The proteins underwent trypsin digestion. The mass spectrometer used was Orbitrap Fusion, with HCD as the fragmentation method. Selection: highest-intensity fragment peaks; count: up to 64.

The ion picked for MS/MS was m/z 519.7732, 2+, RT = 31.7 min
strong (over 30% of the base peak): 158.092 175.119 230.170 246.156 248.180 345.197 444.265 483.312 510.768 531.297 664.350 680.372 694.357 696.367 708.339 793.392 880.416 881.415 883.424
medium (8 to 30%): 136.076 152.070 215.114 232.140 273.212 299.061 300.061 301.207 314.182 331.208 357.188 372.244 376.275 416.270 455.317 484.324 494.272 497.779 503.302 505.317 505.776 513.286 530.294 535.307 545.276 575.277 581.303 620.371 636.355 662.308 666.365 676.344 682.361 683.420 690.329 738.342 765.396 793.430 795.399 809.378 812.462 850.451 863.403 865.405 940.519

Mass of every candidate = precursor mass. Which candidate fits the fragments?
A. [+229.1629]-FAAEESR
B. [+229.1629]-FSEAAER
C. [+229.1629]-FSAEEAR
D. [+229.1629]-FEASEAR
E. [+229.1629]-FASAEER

Candidate C, [+229.1629]-FSAEEAR.

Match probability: 0.99
Ion assignments:
mz,ion
175.12,y1 +R
246.16,y2 +A
575.28,y5 +AEE
662.31,y6 +S
535.31,b3 +[+229.1629]-FSA
664.35,b4 +E
793.39,b5 +E
158.09,y1-NH3
357.19,y3-H2O
636.36,a4
765.40,a5
510.77,parent-H2O 2+
230.17,tag ion